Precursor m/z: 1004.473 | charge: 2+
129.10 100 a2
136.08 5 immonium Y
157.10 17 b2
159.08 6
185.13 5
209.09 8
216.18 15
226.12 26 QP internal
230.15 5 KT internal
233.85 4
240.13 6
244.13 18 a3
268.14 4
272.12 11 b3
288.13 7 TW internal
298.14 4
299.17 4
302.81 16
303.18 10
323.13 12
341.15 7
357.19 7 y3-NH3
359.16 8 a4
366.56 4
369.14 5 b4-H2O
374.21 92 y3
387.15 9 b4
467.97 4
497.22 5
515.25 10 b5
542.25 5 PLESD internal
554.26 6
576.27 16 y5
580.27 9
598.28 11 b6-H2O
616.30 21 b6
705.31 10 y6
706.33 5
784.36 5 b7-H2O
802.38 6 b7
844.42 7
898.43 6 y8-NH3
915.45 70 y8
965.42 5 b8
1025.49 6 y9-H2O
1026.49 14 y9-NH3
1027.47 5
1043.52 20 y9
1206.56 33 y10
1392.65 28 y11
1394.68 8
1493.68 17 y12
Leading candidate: GVDDKTWYQPLESDQRA [0.99]
Modified residues: none
Bonds covered: 11 of 16

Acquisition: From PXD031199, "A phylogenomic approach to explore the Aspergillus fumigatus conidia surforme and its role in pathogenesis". Protein cleavage by trypsin. The experiment used Q Exactive HF as its mass spectrometer.